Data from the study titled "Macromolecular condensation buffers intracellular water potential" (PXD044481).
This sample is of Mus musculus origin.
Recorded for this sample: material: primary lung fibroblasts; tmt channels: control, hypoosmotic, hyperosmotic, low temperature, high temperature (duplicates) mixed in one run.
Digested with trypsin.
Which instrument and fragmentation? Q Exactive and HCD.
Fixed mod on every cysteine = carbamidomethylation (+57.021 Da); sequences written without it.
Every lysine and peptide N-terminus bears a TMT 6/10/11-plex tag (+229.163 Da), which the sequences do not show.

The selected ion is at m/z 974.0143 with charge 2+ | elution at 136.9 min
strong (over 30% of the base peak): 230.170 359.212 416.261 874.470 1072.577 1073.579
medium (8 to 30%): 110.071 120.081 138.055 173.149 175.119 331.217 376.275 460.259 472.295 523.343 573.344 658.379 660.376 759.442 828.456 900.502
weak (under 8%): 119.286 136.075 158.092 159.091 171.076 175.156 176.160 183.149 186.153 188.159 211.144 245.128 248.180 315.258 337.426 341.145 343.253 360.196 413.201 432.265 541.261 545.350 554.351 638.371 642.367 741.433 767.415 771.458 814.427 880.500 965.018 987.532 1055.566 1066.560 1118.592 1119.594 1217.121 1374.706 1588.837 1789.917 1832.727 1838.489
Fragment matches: 120.08 immonium F; 158.09 y1-NH3; 175.12 y1; 183.15 internal-PL-CO; 211.14 internal-PL; 230.17 tag ion; 245.13 internal-PF; 331.22 a1; 359.21 b1; 413.20 internal-PLSD; 416.26 y3; 432.27 a2; 460.26 b2; 541.26 internal-PLSDQ; 545.35 a3; 573.34 b3; 642.37 b4-H2O; 660.38 b4; 741.43 b5-H2O; 759.44 b5; 828.46 y7; 874.47 b6; 965.02 p-NH3^2; 1072.58 y9; 1073.58 y9 13C; 1118.59 b8; 1119.59 b8 13C
Candidates, best first:
* ETLSVDPFPLSDQIR isolated at M+1 - moderate